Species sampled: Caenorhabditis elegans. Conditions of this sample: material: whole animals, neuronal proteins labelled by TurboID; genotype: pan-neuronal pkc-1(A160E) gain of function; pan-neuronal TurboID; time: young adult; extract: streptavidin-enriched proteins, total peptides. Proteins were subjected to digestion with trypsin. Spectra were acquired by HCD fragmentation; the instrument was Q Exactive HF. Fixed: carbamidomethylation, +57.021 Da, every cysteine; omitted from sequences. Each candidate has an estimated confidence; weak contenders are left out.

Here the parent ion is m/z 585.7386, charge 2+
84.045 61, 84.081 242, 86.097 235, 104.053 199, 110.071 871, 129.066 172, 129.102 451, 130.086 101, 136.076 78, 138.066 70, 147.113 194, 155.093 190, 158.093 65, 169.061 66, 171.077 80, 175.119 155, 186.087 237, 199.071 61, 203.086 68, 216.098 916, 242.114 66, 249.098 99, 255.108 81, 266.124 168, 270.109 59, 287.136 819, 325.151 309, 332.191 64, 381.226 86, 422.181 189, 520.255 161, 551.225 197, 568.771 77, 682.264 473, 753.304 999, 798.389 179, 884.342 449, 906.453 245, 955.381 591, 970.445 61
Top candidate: TNAMAMESCR [confident]
Formula: C43H75N15O17S3
Calculated mass: 1169.4627 Da
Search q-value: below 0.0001
Protein: Phosphoenolpyruvate carboxykinase [GTP] (pck-1, O44906)
Precursor neutral mass: 1169.463 Da
Stretches of unproven order: T1-N2, S8-C9
Assigned peaks: 84.045 = imm(E-H2O); 104.053 = imm(M); 158.093 = y(1)-NH3; 175.119 = y(1); 186.087 = internal NA; 199.071 = b(2)-NH3; 203.086 = internal AM; 216.098 = b(2); 270.109 = b(3)-NH3; 287.136 = b(3); 422.181 = y(3); 551.225 = y(4); 682.264 = y(5); 753.304 = y(6); 884.342 = y(7); 955.381 = y(8)